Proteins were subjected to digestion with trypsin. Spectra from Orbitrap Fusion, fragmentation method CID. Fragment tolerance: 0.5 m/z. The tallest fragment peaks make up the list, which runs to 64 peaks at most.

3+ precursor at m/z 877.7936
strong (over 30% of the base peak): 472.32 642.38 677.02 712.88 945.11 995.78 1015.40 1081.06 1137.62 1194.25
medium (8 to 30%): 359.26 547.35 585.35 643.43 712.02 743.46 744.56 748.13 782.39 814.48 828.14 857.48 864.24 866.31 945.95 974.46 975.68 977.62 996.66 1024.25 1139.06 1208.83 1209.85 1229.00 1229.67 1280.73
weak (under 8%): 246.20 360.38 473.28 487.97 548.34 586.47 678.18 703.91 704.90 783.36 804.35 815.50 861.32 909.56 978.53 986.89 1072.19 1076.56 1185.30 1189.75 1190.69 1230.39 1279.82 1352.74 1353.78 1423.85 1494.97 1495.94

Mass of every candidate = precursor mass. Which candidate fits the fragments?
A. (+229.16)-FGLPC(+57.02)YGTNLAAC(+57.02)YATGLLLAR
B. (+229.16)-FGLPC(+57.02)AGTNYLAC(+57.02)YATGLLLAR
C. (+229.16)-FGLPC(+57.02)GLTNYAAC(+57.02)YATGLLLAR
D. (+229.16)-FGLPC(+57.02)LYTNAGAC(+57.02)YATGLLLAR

C fits best.

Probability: 0.99
Interpreted peaks: 246.20 y2 | 359.26 y3 | 472.32 y4 | 585.35 y5 | 642.38 y6 | 743.46 y7 | 814.48 y8 | 977.62 y9 | 1137.62 y10 | 1279.82 y12 | 547.35 b3 | 804.35 b5 | 861.32 b6 | 974.46 b7 | 1189.75 b9 | 1352.74 b10 | 677.02 b10++ | 1423.85 b11 | 748.13 b12++ | 828.14 b13++ | 909.56 b14++ | 945.11 b15++ | 995.78 b16++ | 1024.25 b17++ | 1229.00 b21++ | 1190.69 y11-H2O | 360.38 y3 isotope | 473.28 y4 isotope | 548.34 b3 isotope | 586.47 y5 isotope | 643.43 y6 isotope | 744.56 y7 isotope | 815.50 y8 isotope | 978.53 y9 isotope | 1353.78 b10 isotope